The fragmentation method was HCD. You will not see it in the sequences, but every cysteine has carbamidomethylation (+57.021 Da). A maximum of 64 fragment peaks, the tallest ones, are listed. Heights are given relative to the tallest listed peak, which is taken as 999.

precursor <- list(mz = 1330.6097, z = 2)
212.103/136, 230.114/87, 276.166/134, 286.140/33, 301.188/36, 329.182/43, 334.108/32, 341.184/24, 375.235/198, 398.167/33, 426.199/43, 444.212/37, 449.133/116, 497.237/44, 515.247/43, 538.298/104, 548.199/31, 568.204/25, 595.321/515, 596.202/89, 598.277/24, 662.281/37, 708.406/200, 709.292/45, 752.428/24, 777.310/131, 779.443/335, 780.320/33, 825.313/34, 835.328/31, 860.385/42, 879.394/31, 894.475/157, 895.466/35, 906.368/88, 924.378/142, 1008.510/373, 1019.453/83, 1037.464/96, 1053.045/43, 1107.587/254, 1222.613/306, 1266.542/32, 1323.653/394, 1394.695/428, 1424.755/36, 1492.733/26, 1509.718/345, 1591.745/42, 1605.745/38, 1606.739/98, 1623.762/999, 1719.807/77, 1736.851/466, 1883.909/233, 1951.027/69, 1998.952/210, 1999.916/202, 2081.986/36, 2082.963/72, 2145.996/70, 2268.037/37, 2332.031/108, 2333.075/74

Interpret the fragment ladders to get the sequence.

The precursor at m/z 1330.6097, charge 2+, has a neutral mass of 2659.205 Da.

y ladder, read from the C-terminal end, beginning with water plus a proton (19.018):
y2 276.166: +257.148 = perhaps E + K, or R + T (order unknown)
y3 375.235: +99.069 = V
y4 538.298: +163.063 = Y
y5 595.321: +57.023 = G
y6 708.406: +113.085 = L/I
y7 779.443: +71.037 = A
y8 894.475: +115.032 = D
y9 1008.510: +114.035 = N
y10 1107.587: +99.077 = V
y11 1222.613: +115.026 = D
y12 1323.653: +101.040 = T
y13 1394.695: +71.042 = A
y14 1509.718: +115.023 = D
y15 1623.762: +114.044 = N
y16 1736.851: +113.089 = L/I
y17 1883.909: +147.058 = F
y18 1998.952: +115.043 = D
y19 2145.996: +147.044 = M(+15.99)
Step from the final y ion to the whole peptide (MH+): 514.22 = a gap that this step does not resolve

b series | from N-terminus | start H+ (1.007):
b 230.114: +229.107 = perhaps Q + T (order unknown)
b 329.182: +99.068 = V
b 444.212: +115.030 = D
b 515.247: +71.035 = A
b 662.281: +147.034 = M(+15.99)
b 777.310: +115.029 = D
b 924.378: +147.068 = F
b 1037.464: +113.086 = L/I
b 1266.542: +229.078 = perhaps D + N (order unknown)

Partial sequence: <gap 229.107>VDAM[+15.9949]DFLNDATDVNDALGYV<gap 257.148>. Any L could be I.

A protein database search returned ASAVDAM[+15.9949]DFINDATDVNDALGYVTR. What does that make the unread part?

- ASA: calculated 229.106, observed 229.107
- TR: calculated 257.149, observed 257.148
Peptide mass: 2659.207 Da (calculated).

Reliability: 99%
Peak identities: 212.10 [b3-H2O]; 230.11 [b3]; 276.17 [y2]; 286.14 [internal-AVD]; 301.19 [a4]; 329.18 [b4]; 334.11 [internal-DAM[+15.9949]]; 375.24 [y3]; 426.20 [b5-H2O]; 444.21 [b5]; 449.13 [internal-DAM[+15.9949]D]; 497.24 [b6-H2O]; 515.25 [b6]; 538.30 [y4]; 595.32 [y5]; 662.28 [b7]; 708.41 [y6]; 777.31 [b8]; 779.44 [y7]; 860.39 [b9-CH4SO]; 894.48 [y8]; 906.37 [b9-H2O]; 924.38 [b9]; 1008.51 [y9]; 1019.45 [b10-H2O]; 1037.46 [b10]; 1107.59 [y10]; 1222.61 [y11]; 1266.54 [b12]; 1323.65 [y12]; 1394.70 [y13]; 1509.72 [y14]; 1605.75 [y15-H2O]; 1606.74 [y15-NH3]; 1623.76 [y15]; 1719.81 [y16-NH3]; 1736.85 [y16]; 1883.91 [y17]; 1998.95 [y18]; 2081.99 [y19-CH4SO]; 2146.00 [y19]; 2268.04 [y21-CH4SO]; 2332.03 [y21]